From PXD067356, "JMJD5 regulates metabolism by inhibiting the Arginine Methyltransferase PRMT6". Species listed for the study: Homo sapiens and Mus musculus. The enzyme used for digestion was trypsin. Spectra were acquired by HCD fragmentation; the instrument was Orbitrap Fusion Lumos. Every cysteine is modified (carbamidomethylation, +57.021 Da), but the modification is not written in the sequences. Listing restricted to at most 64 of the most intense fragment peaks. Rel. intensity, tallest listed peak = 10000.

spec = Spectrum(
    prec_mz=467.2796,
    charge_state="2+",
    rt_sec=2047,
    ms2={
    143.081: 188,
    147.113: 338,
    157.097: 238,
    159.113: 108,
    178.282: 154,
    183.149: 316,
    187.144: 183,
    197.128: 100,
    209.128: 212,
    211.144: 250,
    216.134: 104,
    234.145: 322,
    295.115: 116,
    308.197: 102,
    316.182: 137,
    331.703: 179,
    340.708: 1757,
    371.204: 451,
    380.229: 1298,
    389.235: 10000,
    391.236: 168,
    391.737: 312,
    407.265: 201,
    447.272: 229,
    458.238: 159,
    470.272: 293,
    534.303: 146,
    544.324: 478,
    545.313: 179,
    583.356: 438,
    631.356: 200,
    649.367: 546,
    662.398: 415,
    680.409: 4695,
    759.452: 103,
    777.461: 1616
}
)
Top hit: [+43.0058]-IPPLVHSK (confidence 85%)
Modifications: carbamylation on the N-terminus | Calculated mass: 932.5444 Da | Precursor mass error: +0.3 ppm | Bonds covered: 7 of 7 | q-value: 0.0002 | Observed mass: 932.545 Da
Peak identities:
m/z 147.113: y1
m/z 157.097: b1
m/z 183.149: internal PL-CO
m/z 211.144: internal PL
m/z 216.134: y2-H2O
m/z 234.145: y2
m/z 308.197: internal PPL
m/z 331.703: y6-H2O^2
m/z 340.708: y6^2
m/z 371.204: y3
m/z 380.229: y7-H2O^2
m/z 389.235: y7^2
m/z 407.265: internal PPLV
m/z 447.272: internal PLVH
m/z 470.272: y4
m/z 534.303: internal PLVHS
m/z 544.324: internal PPLVH
m/z 583.356: y5
m/z 631.356: internal PPLVHS
m/z 662.398: y6-H2O
m/z 680.409: y6
m/z 759.452: y7-H2O
m/z 777.461: y7